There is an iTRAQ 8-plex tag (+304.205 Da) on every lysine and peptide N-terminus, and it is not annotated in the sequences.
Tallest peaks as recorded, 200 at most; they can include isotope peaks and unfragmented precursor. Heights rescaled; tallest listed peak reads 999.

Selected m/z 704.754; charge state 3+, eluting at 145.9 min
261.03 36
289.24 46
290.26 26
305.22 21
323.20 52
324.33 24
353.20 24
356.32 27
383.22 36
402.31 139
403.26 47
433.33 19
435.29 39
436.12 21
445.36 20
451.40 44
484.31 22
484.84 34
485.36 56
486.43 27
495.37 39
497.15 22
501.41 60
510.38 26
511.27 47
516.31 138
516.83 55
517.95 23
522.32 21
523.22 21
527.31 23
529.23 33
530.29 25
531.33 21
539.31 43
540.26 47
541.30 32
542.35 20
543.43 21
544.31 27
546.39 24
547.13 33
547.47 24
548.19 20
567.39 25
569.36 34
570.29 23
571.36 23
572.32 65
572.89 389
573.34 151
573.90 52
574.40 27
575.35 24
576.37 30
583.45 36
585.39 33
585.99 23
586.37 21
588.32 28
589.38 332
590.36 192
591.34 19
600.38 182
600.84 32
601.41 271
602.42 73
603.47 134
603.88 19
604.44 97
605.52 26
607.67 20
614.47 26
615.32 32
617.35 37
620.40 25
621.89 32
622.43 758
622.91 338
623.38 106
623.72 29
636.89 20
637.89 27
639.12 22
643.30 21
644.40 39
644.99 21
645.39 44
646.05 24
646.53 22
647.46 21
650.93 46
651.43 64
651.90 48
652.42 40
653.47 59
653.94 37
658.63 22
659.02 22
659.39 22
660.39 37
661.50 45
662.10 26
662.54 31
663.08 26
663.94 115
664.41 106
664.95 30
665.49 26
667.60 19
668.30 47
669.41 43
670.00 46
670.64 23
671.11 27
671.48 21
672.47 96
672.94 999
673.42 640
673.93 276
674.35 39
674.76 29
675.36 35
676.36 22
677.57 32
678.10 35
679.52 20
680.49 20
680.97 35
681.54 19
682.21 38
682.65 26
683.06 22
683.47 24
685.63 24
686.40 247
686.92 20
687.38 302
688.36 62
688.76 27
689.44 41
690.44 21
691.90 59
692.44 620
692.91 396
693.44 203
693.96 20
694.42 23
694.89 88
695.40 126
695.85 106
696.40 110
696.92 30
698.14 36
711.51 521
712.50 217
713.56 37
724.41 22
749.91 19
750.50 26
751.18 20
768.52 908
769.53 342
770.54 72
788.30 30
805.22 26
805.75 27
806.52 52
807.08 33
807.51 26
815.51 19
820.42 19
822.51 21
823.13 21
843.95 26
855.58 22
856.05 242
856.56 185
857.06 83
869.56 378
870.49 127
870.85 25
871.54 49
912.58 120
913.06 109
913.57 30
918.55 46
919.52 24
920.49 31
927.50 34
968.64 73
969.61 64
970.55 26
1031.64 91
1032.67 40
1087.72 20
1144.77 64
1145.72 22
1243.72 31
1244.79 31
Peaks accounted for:
y2: 289.24
y3: 402.31
y3 13C: 403.26
b1: 433.33
y4: 501.41
b7^2: 516.31
b2: 546.39
b8^2: 572.89
y5: 614.47
b9^2: 622.43
b3: 661.50
b10-18^2: 663.94
b10^2: 672.94
b11-18^2: 692.44
y6: 711.51
y6 13C: 712.50
y7: 768.52
y7 13C: 769.53
b14^2: 856.05
y8: 869.56
y8 13C: 870.49
b15^2: 912.58
b6: 918.55
b6 13C: 919.52
y9: 968.64
b7: 1031.64
b7 13C: 1032.67
b8: 1144.77
b8 13C: 1145.72
b9: 1243.72
Putative peptide: QLDSGLLLVTGPLVINR
ID confidence: 99%
PTMs: only the fixed ones
Elemental formula: C88[13C]7H166N25[15N]O27
Monoisotopic mass: 2111.2621 Da
Explained intensity: 41%
Bonds covered: 13 of 16
Precursor neutral mass: 2111.240 Da

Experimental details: Sample origin: Mus musculus. Experimental condition: strain: Ht22; material: cells; extract: PI3K p85 immunoprecipitate; mixed channels: astrocyte conditioned media x3, cell-free media x3, blocking-peptide negative control. Protein cleavage by trypsin. Mass spectrometer Orbitrap Fusion, fragmentation CID. MS2 resolution: low (0.5 m/z tolerance).